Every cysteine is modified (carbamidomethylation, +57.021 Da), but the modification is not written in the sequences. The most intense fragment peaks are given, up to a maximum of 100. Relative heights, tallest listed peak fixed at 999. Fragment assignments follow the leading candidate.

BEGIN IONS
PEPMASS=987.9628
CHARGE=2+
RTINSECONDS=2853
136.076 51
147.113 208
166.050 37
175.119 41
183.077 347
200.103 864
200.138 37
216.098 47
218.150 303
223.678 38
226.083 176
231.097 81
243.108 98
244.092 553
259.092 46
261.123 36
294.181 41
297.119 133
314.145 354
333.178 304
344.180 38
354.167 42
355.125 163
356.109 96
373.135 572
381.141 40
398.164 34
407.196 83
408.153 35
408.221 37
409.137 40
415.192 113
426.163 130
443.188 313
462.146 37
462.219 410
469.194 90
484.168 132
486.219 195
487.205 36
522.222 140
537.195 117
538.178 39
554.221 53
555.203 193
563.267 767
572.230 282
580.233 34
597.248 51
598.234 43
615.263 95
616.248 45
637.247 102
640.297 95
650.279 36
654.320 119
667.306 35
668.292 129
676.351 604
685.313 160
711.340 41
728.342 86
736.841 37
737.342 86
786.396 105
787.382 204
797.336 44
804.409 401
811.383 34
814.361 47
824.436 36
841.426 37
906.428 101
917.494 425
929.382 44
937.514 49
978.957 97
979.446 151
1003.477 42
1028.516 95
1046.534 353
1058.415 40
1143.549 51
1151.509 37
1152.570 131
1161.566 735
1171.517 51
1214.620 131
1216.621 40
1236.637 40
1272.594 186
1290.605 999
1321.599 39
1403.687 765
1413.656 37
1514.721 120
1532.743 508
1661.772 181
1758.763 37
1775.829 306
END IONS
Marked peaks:
147.113: y1
218.150: y2
333.178: y3
462.219: y4
563.267: y5
676.351: y6
804.409: y7
917.494: y8
1046.534: y9
1161.566: y10
1290.605: y11
1403.687: y12
1532.743: y13
1661.772: y14
1775.829: y15
200.103: b2
314.145: b3
443.188: b4
572.230: b5
685.313: b6
814.361: b7
929.382: b8
1058.415: b9
1171.517: b10
200.138: y2-H2O
786.396: y7-H2O
787.382: y7-NH3
1028.516: y9-H2O
1143.549: y10-H2O
1272.594: y11-H2O
1514.721: y13-H2O
183.077: b2-NH3
297.119: b3-NH3
426.163: b4-NH3
554.221: b5-H2O
555.203: b5-NH3
667.306: b6-H2O
668.292: b6-NH3
797.336: b7-NH3
415.192: a4
978.957: precursor-H2O++
979.446: precursor-NH3++
216.098: int NE-CO
226.083: int NE-H2O
231.097: int TE
243.108: int QN
244.092: int NE
259.092: int EE
344.180: int LTE
355.125: int NEE-H2O
373.135: int NEE
486.219: int NEEL
487.205: int ELED
Plausible peptides:
1. AQNEELEDELQLTEDAK (confident)
Elemental formula: C81H131N21O36; Calculated monoisotopic mass: 1973.9066 Da; Share of listed intensity explained: 83%; Cleavages seen: 15 of 16; Source protein: Myosin heavy chain, non-muscle (PSYICH_LOCUS2261, A0A9P0CKH4); Precursor neutral mass: 1973.911 Da; Order not shown by the fragments: A1-Q2

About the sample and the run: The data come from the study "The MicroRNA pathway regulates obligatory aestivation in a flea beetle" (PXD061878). Sampled organism(s): Psylliodes chrysocephalus. Digest: trypsin. Instrument and fragmentation method: Q Exactive, HCD.